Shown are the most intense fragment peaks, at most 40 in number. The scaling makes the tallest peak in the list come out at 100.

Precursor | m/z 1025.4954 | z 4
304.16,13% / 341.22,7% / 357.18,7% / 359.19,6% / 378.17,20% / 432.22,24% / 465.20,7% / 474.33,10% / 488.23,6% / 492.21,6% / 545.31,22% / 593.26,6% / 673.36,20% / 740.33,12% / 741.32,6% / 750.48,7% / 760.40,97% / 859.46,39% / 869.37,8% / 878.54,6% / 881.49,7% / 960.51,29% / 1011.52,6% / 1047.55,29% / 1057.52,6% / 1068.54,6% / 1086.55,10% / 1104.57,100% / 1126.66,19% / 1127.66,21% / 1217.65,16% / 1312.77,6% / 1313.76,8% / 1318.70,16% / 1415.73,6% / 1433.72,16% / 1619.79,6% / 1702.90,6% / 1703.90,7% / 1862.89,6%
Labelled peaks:
304.16  y2
432.22  y3
545.31  y4
673.36  y5
760.40  y6
859.46  y7
960.51  y8
1047.55  y9
1104.57  y10
1217.65  y11
1318.70  y12
1433.72  y13
1862.89  y16
378.17  b3
465.20  b4
593.26  b5
740.33  b6
869.37  b7
1086.55  y10-H2O
1415.73  y13-H2O
341.22  int. LNL
357.18  int. LEN
492.21  int. SQFE
Top hit: DYVSQFESSSLGQQLNLNLLENWDTLGSTVSQLQER
Est. probability: 0.90
Mods: none
Chemical formula: C177H276N48O64
Precursor error: -7.1 ppm
Intensity explained: 78%
From protein: Apolipoprotein A-I (Apoa1, Q00623)
Organism: Mus musculus
Probably co-isolated: SSIAELNNNIQSVSDTSSVTFQYLTLLK, charge 3, m/z 1024.86; its peaks: b4 359.19, y4 474.33, b5 488.23, y6 750.48, y7 878.54, y15 1702.90

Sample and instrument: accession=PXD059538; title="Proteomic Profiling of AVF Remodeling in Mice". Biological source: Mus musculus. The sample: material: inferior vena cava tissue; time: postoperative day 7. Proteins were subjected to digestion with trypsin. These spectra were measured on Q Exactive HF.